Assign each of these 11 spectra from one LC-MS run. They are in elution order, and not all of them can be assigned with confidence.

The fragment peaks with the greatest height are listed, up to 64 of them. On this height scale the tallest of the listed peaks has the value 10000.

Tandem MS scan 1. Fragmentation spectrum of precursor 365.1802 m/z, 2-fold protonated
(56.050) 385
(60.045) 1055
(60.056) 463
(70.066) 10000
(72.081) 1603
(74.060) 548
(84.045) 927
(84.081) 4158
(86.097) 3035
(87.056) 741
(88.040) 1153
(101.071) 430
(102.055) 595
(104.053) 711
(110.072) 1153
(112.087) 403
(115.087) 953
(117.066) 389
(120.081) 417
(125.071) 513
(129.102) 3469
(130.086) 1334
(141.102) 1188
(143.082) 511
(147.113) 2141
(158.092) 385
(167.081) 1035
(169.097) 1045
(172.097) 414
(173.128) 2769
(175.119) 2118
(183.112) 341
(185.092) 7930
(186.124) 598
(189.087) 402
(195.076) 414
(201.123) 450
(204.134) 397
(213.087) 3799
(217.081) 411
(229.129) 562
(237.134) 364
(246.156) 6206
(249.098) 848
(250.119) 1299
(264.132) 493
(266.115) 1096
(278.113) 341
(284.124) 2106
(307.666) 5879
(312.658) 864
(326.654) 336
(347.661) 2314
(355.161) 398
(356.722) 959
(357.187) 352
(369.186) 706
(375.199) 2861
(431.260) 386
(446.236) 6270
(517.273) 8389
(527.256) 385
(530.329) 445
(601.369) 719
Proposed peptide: DPAAEAR
P(correct): 0.99
Precursor mass error: +0.7 ppm; Order not shown by the fragments: none
Matched peaks: y1+ at 175.119, y2+ at 246.156, y3+ at 375.199, y4+ at 446.236, y5+ at 517.273, y6++ at 307.666, b2+ at 213.087, b3+ at 284.124, b4+ at 355.161, y1-NH3+ at 158.092, y2-NH3+ at 229.129, y3-H2O+ at 357.187, b2-H2O+ at 195.076, b3-H2O+ at 266.115, a1+ at 88.040, a2+ at 185.092, int(AA-CO) at 115.087, int(PA-CO) at 141.102, int(AA) at 143.082, int(PA) at 169.097, immonium P at 70.066, immonium E-H2O at 84.045, immonium E at 102.055, immonium R-NH3 at 112.087

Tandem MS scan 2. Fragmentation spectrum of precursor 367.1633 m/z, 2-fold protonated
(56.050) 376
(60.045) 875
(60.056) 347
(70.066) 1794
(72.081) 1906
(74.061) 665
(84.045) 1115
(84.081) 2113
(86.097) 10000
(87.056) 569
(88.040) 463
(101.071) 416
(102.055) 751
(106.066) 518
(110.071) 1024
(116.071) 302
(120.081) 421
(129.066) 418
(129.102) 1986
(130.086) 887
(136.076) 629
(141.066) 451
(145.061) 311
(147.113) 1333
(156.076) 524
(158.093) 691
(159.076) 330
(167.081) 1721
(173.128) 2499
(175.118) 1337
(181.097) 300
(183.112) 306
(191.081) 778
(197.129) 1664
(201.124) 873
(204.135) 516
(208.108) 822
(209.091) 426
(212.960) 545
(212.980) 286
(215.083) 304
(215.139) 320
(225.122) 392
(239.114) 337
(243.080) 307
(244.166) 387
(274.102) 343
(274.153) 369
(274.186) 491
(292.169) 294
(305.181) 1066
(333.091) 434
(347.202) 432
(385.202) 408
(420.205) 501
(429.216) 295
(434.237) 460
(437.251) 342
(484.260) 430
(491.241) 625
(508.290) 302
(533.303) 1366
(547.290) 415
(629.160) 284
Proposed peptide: (pyro)-QMADTGK
P(correct): 0.90
Precursor mass error: +1.1 ppm; Species: Bos taurus; Order not shown by the fragments: Q1-M2
Matched peaks: y1+ at 147.113, y2+ at 204.135, y3+ at 305.181, y4+ at 420.205, y5+ at 491.241, b2+ at 243.080, y1-H2O+ at 129.102, y1-NH3+ at 130.086, a1+ at 84.045, a2+ at 215.083, immonium T at 74.061, immonium K-NH3 at 84.081, immonium D at 88.040, immonium Q at 101.071

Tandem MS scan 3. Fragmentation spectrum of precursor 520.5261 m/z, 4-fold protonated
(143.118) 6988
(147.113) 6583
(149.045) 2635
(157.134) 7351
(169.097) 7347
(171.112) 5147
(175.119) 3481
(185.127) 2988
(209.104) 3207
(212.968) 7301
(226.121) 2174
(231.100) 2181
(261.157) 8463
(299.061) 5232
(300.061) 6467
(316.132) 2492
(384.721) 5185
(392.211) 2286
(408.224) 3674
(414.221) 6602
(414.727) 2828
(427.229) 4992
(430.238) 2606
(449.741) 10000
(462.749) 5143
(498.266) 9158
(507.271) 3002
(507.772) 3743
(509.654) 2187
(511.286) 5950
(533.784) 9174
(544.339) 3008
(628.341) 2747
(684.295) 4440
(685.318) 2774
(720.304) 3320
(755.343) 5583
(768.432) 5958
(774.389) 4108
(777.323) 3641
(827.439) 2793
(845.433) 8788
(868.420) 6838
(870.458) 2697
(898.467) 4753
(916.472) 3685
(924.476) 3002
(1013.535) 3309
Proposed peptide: KREEAAAAAPAPAADDQGVLK
P(correct): 0.90
Precursor mass error: -0.2 ppm; Species: Bos taurus; Order not shown by the fragments: K1-A8, Q17-L20
Matched peaks: y1+ at 147.113, y5+ at 544.339, y7+ at 774.389, y8+ at 845.433, y9+ at 916.472, y10+ at 1013.535, y10++ at 507.271, b8+ at 827.439, b8++ at 414.221, b9+ at 898.467, b9++ at 449.741, b10++ at 498.266, b11++ at 533.784, int(PAPAA) at 408.224, y10++ 13C at 507.772

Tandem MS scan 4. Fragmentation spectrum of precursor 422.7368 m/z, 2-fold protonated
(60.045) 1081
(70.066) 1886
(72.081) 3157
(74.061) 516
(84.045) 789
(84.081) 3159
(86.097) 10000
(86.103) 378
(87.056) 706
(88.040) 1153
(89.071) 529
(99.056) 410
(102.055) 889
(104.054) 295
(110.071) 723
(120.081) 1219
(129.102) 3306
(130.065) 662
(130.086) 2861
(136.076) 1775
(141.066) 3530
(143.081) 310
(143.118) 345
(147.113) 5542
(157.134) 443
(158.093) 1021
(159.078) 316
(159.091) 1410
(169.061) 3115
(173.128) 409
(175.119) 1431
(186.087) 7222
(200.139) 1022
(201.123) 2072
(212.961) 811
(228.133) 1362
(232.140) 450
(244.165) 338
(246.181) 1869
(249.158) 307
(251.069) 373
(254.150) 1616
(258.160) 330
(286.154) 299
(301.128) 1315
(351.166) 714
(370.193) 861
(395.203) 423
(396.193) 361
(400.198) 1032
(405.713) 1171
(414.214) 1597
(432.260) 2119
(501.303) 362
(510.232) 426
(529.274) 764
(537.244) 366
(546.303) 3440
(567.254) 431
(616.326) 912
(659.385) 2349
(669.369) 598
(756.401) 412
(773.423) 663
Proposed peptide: ANINWVK
P(correct): 0.99
Precursor mass error: -1.5 ppm; Species: Bos taurus; Order not shown by the fragments: none
Matched peaks: y1+ at 147.113, y2+ at 246.181, y3+ at 432.260, y4+ at 546.303, y5+ at 659.385, y6+ at 773.423, b2+ at 186.087, y1-H2O+ at 129.102, y1-NH3+ at 130.086, y4-NH3+ at 529.274, y6-NH3+ at 756.401, b2-NH3+ at 169.061, b4-H2O+ at 395.203, a2+ at 158.093, int(NI-CO) at 200.139, int(NI) at 228.133, int(WV-CO) at 258.160, int(WV) at 286.154, int(NW) at 301.128, int(NWV) at 400.198, int(INW) at 414.214, immonium V at 72.081, immonium K-NH3 at 84.081, immonium L/I at 86.097, immonium N at 87.056, immonium W at 159.091

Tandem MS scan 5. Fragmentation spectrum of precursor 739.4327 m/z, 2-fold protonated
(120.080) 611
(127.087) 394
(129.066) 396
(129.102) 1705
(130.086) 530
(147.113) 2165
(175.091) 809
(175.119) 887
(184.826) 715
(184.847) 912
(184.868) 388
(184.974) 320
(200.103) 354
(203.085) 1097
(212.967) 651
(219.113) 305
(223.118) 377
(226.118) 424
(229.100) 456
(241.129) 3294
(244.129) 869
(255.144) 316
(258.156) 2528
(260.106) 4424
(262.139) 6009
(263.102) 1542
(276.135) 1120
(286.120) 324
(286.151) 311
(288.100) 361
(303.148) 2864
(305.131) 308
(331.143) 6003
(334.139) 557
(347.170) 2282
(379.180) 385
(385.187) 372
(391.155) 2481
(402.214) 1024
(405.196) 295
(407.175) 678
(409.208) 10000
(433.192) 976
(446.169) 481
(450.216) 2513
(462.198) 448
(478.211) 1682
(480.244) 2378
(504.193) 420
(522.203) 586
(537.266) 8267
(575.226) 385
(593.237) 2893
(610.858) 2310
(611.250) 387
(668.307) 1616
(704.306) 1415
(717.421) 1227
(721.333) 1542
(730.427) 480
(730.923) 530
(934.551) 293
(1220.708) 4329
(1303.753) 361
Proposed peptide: TRPPVAAAAVGLAQR
P(correct): 0.60
Matched peaks: y1+ at 175.119, y13+ at 1220.708, y13++ at 610.858, b2+ at 258.156, b10+ at 934.551, b14+ at 1303.753, y2-NH3+ at 286.151, b2-NH3+ at 241.129, p-H2O++ at 730.427, p-NH3++ at 730.923

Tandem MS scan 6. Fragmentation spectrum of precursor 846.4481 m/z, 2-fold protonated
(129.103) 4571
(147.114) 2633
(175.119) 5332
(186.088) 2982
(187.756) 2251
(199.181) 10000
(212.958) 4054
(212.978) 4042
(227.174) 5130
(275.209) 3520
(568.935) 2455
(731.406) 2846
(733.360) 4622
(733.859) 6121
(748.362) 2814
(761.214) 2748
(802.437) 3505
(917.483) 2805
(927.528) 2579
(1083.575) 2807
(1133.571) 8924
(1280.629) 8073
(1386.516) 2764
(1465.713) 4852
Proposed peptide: LLGQFSEEELAAEKK
P(correct): 0.90
Precursor mass error: +2.3 ppm; Species: Bos taurus; Order not shown by the fragments: G3-Q4, S6-E7, E8-E13
Matched peaks: y1+ at 147.114, y2+ at 275.209, y8+ at 917.483, y10+ at 1133.571, y11+ at 1280.629, y13+ at 1465.713, y13++ at 733.360, b2+ at 227.174, y1-H2O+ at 129.103, a2+ at 199.181, int(GQ) at 186.088, y13++ 13C at 733.859

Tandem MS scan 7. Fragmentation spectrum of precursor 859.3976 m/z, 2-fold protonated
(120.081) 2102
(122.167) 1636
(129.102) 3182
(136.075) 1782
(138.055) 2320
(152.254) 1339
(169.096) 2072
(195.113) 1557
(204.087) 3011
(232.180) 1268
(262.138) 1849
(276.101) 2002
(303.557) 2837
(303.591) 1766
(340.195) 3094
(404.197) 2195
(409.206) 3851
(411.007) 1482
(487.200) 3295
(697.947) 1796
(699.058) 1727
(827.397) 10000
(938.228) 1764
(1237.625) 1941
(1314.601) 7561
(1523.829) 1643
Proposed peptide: KM(ox)GAPGSGMAEYLFDK
P(correct): 0.60
Matched peaks: y2+ at 262.138, y3+ at 409.206, y12+ at 1314.601, b4+ at 404.197, y1-H2O+ at 129.102, b4-CH4SO+ at 340.195, p-CH4SO++ at 827.397, int(M(ox)GA) at 276.101, immonium F at 120.081, immonium Y at 136.075

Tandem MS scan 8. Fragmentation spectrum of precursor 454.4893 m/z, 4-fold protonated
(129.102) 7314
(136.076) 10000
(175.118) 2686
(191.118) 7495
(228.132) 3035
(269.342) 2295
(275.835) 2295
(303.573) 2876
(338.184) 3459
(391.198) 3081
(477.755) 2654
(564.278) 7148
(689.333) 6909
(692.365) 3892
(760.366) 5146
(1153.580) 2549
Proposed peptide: NIYLEDIYVKPEYR
P(correct): 0.99
Precursor mass error: +1.7 ppm; Species: Bos taurus; Order not shown by the fragments: N1-I2, L4-I7, Y8-V9, P11-E12
Matched peaks: y1+ at 175.118, y2+ at 338.184, y4+ at 564.278, y5+ at 692.365, y7++ at 477.755, b2+ at 228.132, b3+ at 391.198, immonium Y at 136.076

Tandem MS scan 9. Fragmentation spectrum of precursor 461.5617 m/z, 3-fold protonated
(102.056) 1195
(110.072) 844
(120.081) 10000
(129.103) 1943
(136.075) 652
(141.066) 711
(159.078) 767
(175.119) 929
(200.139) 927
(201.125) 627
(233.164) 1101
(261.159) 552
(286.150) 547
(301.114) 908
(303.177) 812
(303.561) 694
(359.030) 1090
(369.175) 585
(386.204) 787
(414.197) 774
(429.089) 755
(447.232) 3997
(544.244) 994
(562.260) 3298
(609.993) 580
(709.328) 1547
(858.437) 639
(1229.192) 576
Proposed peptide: GENIFIFDGSQR
P(correct): 0.99
Precursor mass error: +0.5 ppm; Species: Bos taurus; Order not shown by the fragments: G1-N3, F5-I6, G9-S10
Matched peaks: y1+ at 175.119, y2+ at 303.177, y4+ at 447.232, y5+ at 562.260, y6+ at 709.328, b3+ at 301.114, b4+ at 414.197, y2-NH3+ at 286.150, b5-NH3+ at 544.244, a2+ at 159.078, a4+ at 386.204, int(IF-CO) at 233.164, int(IF) at 261.159, immonium E at 102.056, immonium F at 120.081

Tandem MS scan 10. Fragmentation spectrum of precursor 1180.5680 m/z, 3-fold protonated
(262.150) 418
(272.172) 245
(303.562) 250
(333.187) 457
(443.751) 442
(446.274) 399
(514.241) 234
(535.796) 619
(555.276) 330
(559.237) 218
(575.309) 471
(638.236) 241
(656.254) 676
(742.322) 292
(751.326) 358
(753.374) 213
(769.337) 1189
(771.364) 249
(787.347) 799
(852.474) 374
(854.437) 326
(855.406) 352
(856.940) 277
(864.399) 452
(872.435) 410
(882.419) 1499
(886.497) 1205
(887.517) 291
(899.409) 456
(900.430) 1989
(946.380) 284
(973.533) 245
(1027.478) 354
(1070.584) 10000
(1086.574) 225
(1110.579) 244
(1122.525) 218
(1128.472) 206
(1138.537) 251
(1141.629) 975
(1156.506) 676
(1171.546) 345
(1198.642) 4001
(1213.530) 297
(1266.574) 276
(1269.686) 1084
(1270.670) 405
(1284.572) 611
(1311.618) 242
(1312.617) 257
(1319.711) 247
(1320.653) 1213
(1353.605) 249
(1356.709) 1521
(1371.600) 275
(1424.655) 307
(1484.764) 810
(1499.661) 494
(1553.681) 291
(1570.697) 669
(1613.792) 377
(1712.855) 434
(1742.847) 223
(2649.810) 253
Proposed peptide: EGSLGDDLLPLGSAESEQQEGASAGAPSPTLELASR
P(correct): 0.90
Precursor mass error: -2.5 ppm; Species: Bos taurus; Order not shown by the fragments: E1-D6, D7-L8, P10-L11, G12-Q19, G21-A22, P29-L31, S35-R36
Matched peaks: y2+ at 262.150, y3+ at 333.187, y4+ at 446.274, y5+ at 575.309, y8+ at 886.497, y8++ at 443.751, y9+ at 973.533, y10+ at 1070.584, y10++ at 535.796, y11+ at 1141.629, y12+ at 1198.642, y13+ at 1269.686, y14+ at 1356.709, y16+ at 1484.764, y17+ at 1613.792, y27++ at 1320.653, b6+ at 559.237, b8+ at 787.347, b9+ at 900.430, b11+ at 1110.579, y27-H2O++ at 1311.618, b7-H2O+ at 656.254, b8-H2O+ at 769.337, b9-H2O+ at 882.419, a9+ at 872.435, int(PLGSAE) at 555.276

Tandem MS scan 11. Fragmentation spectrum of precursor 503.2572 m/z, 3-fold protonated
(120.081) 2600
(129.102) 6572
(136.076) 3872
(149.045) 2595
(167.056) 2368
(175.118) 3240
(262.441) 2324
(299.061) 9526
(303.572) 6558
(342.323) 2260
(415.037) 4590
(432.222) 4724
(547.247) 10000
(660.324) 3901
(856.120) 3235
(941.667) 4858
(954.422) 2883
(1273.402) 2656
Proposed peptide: GVNAIVYMIDAADR
P(correct): 0.90
Precursor mass error: -0.2 ppm; Species: Bos taurus; Order not shown by the fragments: G1-V6, Y7-M8, A11-D13
Matched peaks: y1+ at 175.118, y4+ at 432.222, y5+ at 547.247, y6+ at 660.324, y8+ at 954.422, a2+ at 129.102, immonium Y at 136.076

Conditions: The biological source of the sample is Bos taurus. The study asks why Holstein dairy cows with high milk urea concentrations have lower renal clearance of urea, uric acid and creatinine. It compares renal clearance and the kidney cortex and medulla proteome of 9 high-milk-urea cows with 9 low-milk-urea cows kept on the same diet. Sample conditions: strain: German Holstein; material: kidney cortex and medulla; medium: total mixed ration, 15% crude protein. Digestion of the proteins employed trypsin. The instrument was Q Exactive HF.